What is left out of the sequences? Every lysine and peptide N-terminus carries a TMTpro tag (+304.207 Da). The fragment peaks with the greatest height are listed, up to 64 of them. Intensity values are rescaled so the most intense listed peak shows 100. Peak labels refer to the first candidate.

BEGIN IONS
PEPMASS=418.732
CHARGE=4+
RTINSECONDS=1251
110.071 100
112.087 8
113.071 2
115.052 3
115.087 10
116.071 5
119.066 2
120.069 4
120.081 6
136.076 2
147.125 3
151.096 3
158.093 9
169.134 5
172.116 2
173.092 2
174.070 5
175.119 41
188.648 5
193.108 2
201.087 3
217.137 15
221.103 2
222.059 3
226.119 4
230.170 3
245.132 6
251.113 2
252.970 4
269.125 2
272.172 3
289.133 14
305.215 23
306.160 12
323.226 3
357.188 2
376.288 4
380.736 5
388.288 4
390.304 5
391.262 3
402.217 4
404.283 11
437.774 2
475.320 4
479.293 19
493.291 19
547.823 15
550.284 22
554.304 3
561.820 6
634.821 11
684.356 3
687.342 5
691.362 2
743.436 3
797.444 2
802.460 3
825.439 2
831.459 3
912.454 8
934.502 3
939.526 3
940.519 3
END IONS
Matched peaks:
175.119 → y1
306.160 → y2
550.284 → y4
687.342 → y5
912.454 → y7
634.821 → y10^2
404.283 → b1
475.320 → b2
380.736 → b4^2
493.291 → b6^2
561.820 → b7^2
158.093 → y1-NH3
289.133 → y2-NH3
402.217 → y3-NH3
743.436 → b4-NH3
376.288 → a1
173.092 → int AE-CO
201.087 → int AE
217.137 → int ML-CO
226.119 → int PQ
245.132 → int ML
357.188 → int AER
110.071 → imm. H
112.087 → imm. R-NH3
305.215 → tag ion
Candidates, best first:
1) VAERPQHMLMR (0.99)
Formula: C65[13C]7H123N21[15N]2O18S2 | Theoretical neutral mass: 1670.9033 Da | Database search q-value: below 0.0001 | Protein: Ribonucleoside-diphosphate reductase large subunit (RRM1, P23921) | Species: Homo sapiens | Order taken from the database: E3-R4, P5-Q6, M8-L9

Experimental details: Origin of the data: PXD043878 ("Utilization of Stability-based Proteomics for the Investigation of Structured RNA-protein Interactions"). Sampled organism(s): Homo sapiens. For digestion, trypsin was used. For these measurements the instrument was Orbitrap Exploris 480 and fragmentation was done by HCD.